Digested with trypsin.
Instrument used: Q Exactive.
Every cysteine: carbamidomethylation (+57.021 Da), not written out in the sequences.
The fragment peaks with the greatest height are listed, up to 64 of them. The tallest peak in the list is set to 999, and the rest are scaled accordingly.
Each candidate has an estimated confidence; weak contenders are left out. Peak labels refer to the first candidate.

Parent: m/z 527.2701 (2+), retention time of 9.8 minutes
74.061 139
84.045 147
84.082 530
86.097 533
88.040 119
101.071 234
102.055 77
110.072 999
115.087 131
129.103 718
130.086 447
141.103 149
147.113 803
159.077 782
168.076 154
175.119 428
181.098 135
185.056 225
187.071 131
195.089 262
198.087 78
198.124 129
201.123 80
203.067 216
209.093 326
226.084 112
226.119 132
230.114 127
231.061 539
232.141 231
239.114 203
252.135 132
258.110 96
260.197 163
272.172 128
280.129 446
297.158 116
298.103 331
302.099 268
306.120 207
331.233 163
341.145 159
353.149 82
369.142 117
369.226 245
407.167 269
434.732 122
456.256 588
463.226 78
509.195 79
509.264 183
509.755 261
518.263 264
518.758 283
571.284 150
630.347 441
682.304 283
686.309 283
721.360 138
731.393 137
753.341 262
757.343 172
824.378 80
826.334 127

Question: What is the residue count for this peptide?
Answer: 10 amino acid residues.

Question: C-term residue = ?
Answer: K, lysine.

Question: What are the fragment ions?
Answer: immonium T = 74.061; immonium Q-NH3 = 84.045; immonium K-NH3 = 84.082; immonium L/I = 86.097; immonium D = 88.040; a1 = 101.071; immonium H = 110.072; y1-H2O = 129.103; y1-NH3 = 130.086; y1 = 147.113; b2-H2O = 168.076; y2 = 260.197; b3-NH3 = 306.120; y3 = 331.233; b7-H2O++ = 353.149; b4-NH3 = 407.167; y8++ = 434.732; prec-H2O++ = 518.263; prec-NH3++ = 518.758; y6 = 630.347; y7 = 731.393

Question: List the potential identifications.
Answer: QGHTPSDALK (confident, 99%)

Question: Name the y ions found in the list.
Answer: y1, y2, y3, y6, y7 and y8.

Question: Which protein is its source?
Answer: Acetyl-coenzyme A synthetase (acsA, Q1D984), residues 580 to 589.

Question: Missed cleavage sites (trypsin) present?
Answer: Missed cleavages: none.